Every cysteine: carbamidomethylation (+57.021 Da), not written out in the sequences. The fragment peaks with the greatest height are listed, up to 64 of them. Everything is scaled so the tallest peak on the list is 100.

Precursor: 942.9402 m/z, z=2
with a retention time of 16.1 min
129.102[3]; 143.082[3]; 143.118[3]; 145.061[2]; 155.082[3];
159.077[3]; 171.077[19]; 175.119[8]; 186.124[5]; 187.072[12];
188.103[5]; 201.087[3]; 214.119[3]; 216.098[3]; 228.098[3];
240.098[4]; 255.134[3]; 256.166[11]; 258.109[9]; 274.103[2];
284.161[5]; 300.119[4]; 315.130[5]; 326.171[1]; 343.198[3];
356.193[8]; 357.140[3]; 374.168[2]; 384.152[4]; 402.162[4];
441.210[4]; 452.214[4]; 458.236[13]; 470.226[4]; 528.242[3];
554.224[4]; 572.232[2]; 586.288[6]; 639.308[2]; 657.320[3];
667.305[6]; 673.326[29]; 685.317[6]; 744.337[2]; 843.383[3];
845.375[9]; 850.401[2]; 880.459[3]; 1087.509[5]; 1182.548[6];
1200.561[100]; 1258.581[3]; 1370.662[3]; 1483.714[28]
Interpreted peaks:
ion	m/z
y(1)	175.119
y(4)	458.236
y(7)	673.326
y(9)	845.375
y(12)	1087.509
y(13)	1200.561
y(14)++	657.320
y(15)	1370.662
y(16)	1483.714
b(2)	187.072
b(3)	258.109
b(4)	315.130
b(5)	402.162
b(7)	572.232
b(8)	685.317
y(4)-NH3	441.210
y(13)-H2O	1182.548
b(3)-H2O	240.098
b(5)-H2O	384.152
b(7)-H2O	554.224
b(8)-H2O	667.305
a(2)	159.077
a(5)	374.168
internal-P[+15.9949]G-CO	143.082
internal-GS	145.061
internal-PG	155.082
internal-P[+15.9949]G	171.077
internal-GK	186.124
internal-EA	201.087
internal-AGS	216.098
internal-P[+15.9949]GG	228.098
internal-P[+15.9949]GI	284.161
internal-P[+15.9949]GGK	356.193
internal-P[+15.9949]GGKGD	528.242
Likeliest peptide: GEAGSP[+15.9949]GIP[+15.9949]GGKGDSGAPGER
Match confidence: 90%
Modified residues: oxidation on P6 and oxidation on P9
Theoretical neutral mass: 1883.8609 Da
Intensity explained: 82%
Bond coverage: 12 of 20
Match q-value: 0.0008
Source protein: Collagen type III alpha 1 chain (COL3A1, A0A9L0T3T3)

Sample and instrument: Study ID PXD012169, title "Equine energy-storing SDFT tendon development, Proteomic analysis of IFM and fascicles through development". Sample organism: Equus caballus. Recorded for this sample: material: superficial digital flexor tendon fascicles; time: 1-2 years. Peptides were produced with trypsin as the protease. Run on Q Exactive.